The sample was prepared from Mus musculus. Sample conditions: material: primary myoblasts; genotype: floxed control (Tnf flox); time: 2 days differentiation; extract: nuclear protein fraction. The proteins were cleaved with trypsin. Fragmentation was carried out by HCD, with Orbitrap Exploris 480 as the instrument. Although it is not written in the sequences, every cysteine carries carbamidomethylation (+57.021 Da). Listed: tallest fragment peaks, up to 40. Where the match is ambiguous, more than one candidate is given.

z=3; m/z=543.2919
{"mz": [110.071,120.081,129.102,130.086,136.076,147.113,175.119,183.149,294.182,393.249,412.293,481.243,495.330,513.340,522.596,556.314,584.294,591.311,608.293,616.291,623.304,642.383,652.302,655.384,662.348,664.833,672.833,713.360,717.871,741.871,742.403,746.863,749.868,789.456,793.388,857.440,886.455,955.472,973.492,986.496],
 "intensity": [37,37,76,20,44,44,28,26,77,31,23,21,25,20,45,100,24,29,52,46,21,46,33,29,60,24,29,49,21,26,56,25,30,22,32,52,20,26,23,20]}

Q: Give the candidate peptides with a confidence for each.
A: KLGLTEEDSVYVFK [0.99]

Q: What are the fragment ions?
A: 120.081 is imm F | 129.102 is y1-H2O | 130.086 is y1-NH3 | 136.076 is imm Y | 147.113 is y1 | 294.182 is y2 | 393.249 is y3 | 412.293 is b4 | 495.330 is b5-H2O | 513.340 is b5 | 556.314 is y4 | 642.383 is b6 | 655.384 is y5 | 741.871 is y13-NH3++ | 857.440 is y7 | 886.455 is b8 | 955.472 is b9-H2O | 973.492 is b9

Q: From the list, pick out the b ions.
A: b4, b5, b6, b8 and b9.

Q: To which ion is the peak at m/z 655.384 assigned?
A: Peak at m/z 655.384, assigned y5: the last 5 residues (VYVFK), charge 1+.

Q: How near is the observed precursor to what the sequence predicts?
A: That is an error of +2.1 ppm, since the calculated m/z is 543.2908.

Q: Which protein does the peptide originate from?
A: Calsequestrin-1 (Casq1, O09165), residues 120 to 133.